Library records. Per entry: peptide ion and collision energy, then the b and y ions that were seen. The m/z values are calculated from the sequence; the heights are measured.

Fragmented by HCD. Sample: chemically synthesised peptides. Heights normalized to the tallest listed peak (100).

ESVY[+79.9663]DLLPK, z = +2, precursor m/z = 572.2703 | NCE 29
147.113 8 y1
217.082 5 b2
244.166 100 y2
357.250 15 y3
464.233 53 y7++
470.334 8 y4
507.749 8 y8++
585.361 13 y5
674.207 2 b5
787.291 2 b6
828.390 58 y6
927.459 13 y7
1014.491 4 y8

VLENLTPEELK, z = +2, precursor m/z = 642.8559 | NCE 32
147.113 21 y1
213.160 48 b2
260.197 14 y2
342.202 8 b3
389.239 9 y3
456.245 11 b4
518.282 3 y4
569.329 4 b5
615.335 100 y5
716.383 56 y6
829.467 20 y7
943.509 36 y8
1025.515 6 b9
1072.552 45 y9
1185.636 6 y10

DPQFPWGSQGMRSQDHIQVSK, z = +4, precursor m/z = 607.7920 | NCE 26
147.113 4 y1
213.087 6 b2
341.146 12 b3
488.214 13 b4
553.274 3 y15+++
615.300 3 y16+++
647.651 100 y17+++
693.351 3 y12++
696.674 28 y18+++
739.360 2 y19+++
757.381 2 y13++
800.897 3 y14++
829.407 15 y15++
922.447 7 y16++
970.973 4 y17++

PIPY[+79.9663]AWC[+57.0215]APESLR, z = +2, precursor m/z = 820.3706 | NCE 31
175.119 2 y1
211.144 4 b2
375.235 3 y3
601.330 11 y5
622.264 1 b5
672.367 10 y6
715.302 100 y11++
771.844 3 y12++
832.398 13 y7
1018.477 10 y8
1089.515 12 y9
1332.544 4 y10
1429.597 12 y11

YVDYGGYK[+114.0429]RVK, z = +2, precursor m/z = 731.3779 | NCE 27
147.113 9 y1
246.181 3 y2
263.139 28 b2
378.166 48 b3
402.282 9 y3
432.756 4 y6++
461.267 9 y7++
541.229 4 b4
542.799 100 y8++
600.312 98 y9++
608.791 7 b9++
644.420 10 y4
649.846 37 y10++
658.325 17 b10++
807.484 7 y5
864.505 24 y6
921.526 80 y7
1084.590 41 y8
1199.617 86 y9
1216.575 4 b9
1315.643 8 b10

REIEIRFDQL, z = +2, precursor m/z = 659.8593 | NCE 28
528.278 19 b4
530.283 100 b8++
594.312 6 b9++
791.441 12 y6

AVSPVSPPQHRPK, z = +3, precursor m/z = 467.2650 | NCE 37
147.113 4 y1
171.113 47 b2
244.166 10 y2
258.145 9 b3
269.166 2 y4++
333.196 2 y5++
381.722 35 y6++
400.267 10 y3
430.248 100 y7++
473.764 37 y8++
523.299 7 y9++
537.326 26 y4
571.825 6 y10++
615.341 5 y11++
665.384 13 y5
762.437 74 y6
859.490 78 y7
946.522 50 y8
1045.590 14 y9

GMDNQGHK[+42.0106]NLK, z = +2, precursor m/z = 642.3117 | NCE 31
147.113 37 y1
189.069 32 b2
260.197 21 y2
304.096 18 b3
374.240 27 y3
418.139 16 b4
433.746 6 y7++
490.767 34 y8++
512.717 3 b9++
544.345 45 y4
546.198 8 b5
548.281 48 y9++
569.259 5 b10++
613.801 15 y10++
681.404 34 y5
738.426 100 y6
740.278 15 b7
866.484 15 y7
910.384 13 b8
980.527 16 y8
1024.427 19 b9
1095.554 32 y9
1137.511 14 b10

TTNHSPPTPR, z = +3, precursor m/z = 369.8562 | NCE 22
175.119 5 y1
203.103 16 b2
227.606 3 b4++
235.640 2 y4++
271.122 19 b5++
272.172 38 y2
284.166 54 y5++
319.648 14 b6++
368.175 4 b7++
373.219 21 y3
396.212 4 y7++
453.233 44 y8++
454.204 8 b4
470.272 100 y4
503.757 52 y9++
541.237 33 b5
567.325 66 y5
654.357 25 y6

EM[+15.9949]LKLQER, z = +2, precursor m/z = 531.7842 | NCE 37
175.119 24 y1
277.085 17 b2
304.162 9 y2
337.203 15 y5++
390.169 2 b3
393.745 9 y6++
432.220 38 y3
467.263 7 y7++
545.304 100 y4
673.399 57 y5
786.483 47 y6

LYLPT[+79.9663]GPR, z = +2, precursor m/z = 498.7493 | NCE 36
175.119 16 y1
272.172 10 y2
277.155 100 b2
304.134 41 y5++
329.193 46 y3
360.676 7 y6++
510.207 4 y4
607.260 15 y5
720.344 13 y6
883.407 5 y7